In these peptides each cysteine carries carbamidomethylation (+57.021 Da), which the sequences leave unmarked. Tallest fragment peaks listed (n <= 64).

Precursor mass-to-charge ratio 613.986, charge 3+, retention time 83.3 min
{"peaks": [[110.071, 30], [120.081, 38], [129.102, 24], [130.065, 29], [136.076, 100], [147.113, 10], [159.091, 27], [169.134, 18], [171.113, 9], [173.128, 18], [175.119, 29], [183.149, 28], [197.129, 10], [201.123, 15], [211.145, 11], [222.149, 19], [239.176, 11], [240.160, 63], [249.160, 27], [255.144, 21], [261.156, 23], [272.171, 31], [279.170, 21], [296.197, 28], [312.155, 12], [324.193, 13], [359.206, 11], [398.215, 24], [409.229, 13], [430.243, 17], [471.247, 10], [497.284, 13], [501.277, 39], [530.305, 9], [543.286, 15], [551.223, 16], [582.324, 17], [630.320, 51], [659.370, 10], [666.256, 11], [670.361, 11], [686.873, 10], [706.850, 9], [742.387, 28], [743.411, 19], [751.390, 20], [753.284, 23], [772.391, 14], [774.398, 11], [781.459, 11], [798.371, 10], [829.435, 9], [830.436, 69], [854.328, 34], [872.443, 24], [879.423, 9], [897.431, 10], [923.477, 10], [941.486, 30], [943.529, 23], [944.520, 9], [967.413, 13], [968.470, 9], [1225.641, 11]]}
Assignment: EGEPIGTNVISIEAASPR
Match probability: 0.99
Modified residues: none
Explained intensity: 26%
Backbone bonds with an ion: 9 of 17
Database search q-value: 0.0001
Protein match: Protocadherin Fat 4 (FAT4, Q6V0I7)
Measured neutral mass: 1838.936 Da
Assignments: 175.119: y1; 255.144: y2-NH3; 272.171: y2; 359.206: y3; 430.243: y4; 501.277: y5; 582.324: PIGTNV internal; 630.320: y6; 743.411: y7; 830.436: y8; 879.423: b9-H2O; 897.431: b9; 943.529: y9

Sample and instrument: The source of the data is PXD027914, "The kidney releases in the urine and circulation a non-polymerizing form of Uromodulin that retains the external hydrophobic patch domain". Sample species: Homo sapiens. For digestion, trypsin was used. Tandem mass spectra were obtained by HCD.